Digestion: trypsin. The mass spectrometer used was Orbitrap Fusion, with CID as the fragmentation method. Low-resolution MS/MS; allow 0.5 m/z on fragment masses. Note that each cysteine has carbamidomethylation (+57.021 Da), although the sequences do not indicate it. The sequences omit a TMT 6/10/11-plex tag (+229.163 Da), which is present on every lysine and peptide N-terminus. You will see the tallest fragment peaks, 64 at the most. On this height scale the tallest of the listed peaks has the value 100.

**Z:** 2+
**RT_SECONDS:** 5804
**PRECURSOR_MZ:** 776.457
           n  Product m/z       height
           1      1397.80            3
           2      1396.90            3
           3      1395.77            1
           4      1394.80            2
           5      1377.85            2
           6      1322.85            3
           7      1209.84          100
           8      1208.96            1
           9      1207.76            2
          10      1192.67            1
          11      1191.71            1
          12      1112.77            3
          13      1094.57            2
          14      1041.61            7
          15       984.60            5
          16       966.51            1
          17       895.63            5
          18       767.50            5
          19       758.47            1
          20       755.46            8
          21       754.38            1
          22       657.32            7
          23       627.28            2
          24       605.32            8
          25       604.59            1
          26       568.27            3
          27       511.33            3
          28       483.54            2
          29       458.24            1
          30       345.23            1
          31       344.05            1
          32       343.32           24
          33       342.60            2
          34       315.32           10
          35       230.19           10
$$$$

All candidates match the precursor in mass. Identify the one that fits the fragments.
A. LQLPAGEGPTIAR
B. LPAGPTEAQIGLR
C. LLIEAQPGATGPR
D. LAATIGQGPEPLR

B = LPAGPTEAQIGLR. b and y ions matched: 4 for A, 16 for B, 4 for C and 6 for D.

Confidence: almost certain, 99%
Marked peaks:
315.32  a1
343.32  b1
345.23  y3
511.33  b3
605.32  y12++
657.32  y6
767.50  p-H2O++
895.63  b7
984.60  y9
1041.61  y10
1112.77  y11
1207.76  b10
1208.96  b10 M+1
1209.84  y12
1377.85  b12